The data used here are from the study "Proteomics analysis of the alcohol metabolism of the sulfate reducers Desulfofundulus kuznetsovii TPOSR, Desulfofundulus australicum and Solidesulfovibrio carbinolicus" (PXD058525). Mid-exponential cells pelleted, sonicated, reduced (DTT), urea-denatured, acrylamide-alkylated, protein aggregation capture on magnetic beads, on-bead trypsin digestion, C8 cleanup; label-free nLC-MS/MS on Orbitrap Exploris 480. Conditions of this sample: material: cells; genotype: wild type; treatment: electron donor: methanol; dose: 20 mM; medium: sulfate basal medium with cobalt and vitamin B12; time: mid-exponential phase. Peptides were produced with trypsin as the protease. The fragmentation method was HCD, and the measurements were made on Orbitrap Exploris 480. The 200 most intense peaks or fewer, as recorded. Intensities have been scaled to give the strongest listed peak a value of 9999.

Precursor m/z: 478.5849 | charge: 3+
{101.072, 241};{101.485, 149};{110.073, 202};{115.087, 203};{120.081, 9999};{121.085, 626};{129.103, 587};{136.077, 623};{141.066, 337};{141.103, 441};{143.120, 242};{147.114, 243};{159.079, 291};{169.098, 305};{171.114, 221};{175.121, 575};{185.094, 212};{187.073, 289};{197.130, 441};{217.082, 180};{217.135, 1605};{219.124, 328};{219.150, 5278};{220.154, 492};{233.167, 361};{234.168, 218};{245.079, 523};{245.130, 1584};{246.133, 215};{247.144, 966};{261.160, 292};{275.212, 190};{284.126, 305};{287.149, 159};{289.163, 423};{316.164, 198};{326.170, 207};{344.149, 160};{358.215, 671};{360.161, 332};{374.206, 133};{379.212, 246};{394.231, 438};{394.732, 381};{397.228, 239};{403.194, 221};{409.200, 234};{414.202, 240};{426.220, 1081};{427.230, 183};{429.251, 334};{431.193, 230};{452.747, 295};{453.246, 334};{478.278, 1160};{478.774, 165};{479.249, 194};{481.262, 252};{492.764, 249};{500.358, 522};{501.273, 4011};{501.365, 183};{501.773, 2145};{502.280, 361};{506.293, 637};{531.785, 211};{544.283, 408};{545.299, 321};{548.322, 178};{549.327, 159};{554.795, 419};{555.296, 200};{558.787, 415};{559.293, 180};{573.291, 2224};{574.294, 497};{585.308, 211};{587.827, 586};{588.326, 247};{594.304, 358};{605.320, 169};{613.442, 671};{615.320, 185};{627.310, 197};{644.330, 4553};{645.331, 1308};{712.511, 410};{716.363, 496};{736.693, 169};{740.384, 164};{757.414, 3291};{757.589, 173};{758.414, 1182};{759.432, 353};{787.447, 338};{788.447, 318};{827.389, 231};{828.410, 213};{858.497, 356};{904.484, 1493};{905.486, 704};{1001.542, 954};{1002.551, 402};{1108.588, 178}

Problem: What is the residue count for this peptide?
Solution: It contains 12 residues.

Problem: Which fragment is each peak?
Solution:
imm. H	110.073
imm. F	120.081
imm. F M+1	121.085
int VA-CO	143.120
int AD-CO	159.079
int VA	171.114
y1	175.121
int AD	187.073
int PF-CO	217.135
a2	219.150
a2 M+1	220.154
int FL-CO	233.167
int PF	245.130
int PF M+1	246.133
b2	247.144
int FL	261.160
int ADP	284.126
y4^2	287.149
y2	289.163
int PFL	358.215
y6^2	379.212
y3-NH3	409.200
y3	426.220
int PFLA	429.251
int ADPF	431.193
y7^2	452.747
y7^2 M+1	453.246
y8-NH3^2	492.764
y8^2	501.273
y8^2 M+1	501.773
y8^2 M+2	502.280
y9^2	558.787
y9^2 M+1	559.293
y4	573.291
y4 M+1	574.294
y10-H2O^2	585.308
y10^2	594.304
y5-NH3	627.310
y5	644.330
y5 M+1	645.331
y6-NH3	740.384
y6	757.414
y6 M+1	758.414
y7	904.484
y7 M+1	905.486
y8	1001.542
y8 M+1	1002.551

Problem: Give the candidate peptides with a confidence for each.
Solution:
1. FVADPFLAFHNR - secure
Probably mixed in: DEVLVILR (2+, m/z 478.80): b2 245.079, b3 344.149, y4 500.358, y5 613.442, y6 712.511